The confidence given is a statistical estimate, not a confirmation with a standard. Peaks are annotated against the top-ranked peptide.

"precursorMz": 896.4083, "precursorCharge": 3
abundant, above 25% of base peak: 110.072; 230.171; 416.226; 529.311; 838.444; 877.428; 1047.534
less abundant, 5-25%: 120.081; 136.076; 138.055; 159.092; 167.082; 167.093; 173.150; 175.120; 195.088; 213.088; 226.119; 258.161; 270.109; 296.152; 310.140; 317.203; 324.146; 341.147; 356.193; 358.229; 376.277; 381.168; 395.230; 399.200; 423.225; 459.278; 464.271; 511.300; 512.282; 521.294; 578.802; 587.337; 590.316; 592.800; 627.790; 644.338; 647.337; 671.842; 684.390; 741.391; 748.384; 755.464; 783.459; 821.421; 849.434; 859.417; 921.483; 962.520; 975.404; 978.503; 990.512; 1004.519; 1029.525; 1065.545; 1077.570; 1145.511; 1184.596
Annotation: 175.120 -> y1 +R | 416.226 -> y4 +PGS | 529.311 -> y5 +I | 644.338 -> y6 +D | 741.391 -> y7 +P | 838.444 -> y8 +P | 317.203 -> b1 +[TMT6plex]-S | 464.271 -> b2 +F | 521.294 -> b3 +G | 975.404 -> b7 | 1145.511 -> b9 +LG | 399.200 -> y4-NH3 | 511.300 -> y5-H2O | 512.282 -> y5-NH3 | 821.421 -> y8-NH3 | 921.483 -> y9-H3PO4 | 590.316 -> b4-H3PO4 | 647.337 -> b5-H3PO4 | 748.384 -> b6-H3PO4 | 877.428 -> b7-H3PO4 | 990.512 -> b8-H3PO4 | 1047.534 -> b9-H3PO4 | 1184.596 -> b10-H3PO4 | 592.800 -> b10-H3PO4^2 | 167.093 -> internal-GH-CO | 195.088 -> internal-GH | 213.088 -> internal-PD | 296.152 -> internal-HW-CO | 310.140 -> internal-PPD | 324.146 -> internal-HW | 381.168 -> internal-GHW | 423.225 -> internal-PPDI | 110.072 -> immonium H | 120.081 -> immonium F | 159.092 -> immonium W | 230.171 -> intact tag
Assignment: [TMT6plex]-SFGS[Phospho]GTELGHWVTT[Phospho]PPDIPGSR
Match probability: 60%
Other candidates: [TMT6plex]-SFGSGT[Phospho]ELGHWVTT[Phospho]PPDIPGSR - 25%; [TMT6plex]-SFGS[Phospho]GTELGHWVT[Phospho]TPPDIPGSR - 5%
The doubt is over which residue is modified.
Taxon: Mus musculus

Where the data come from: organism=Mus musculus. Sample details: strain: C57BL/6J; material: pancreatic islets.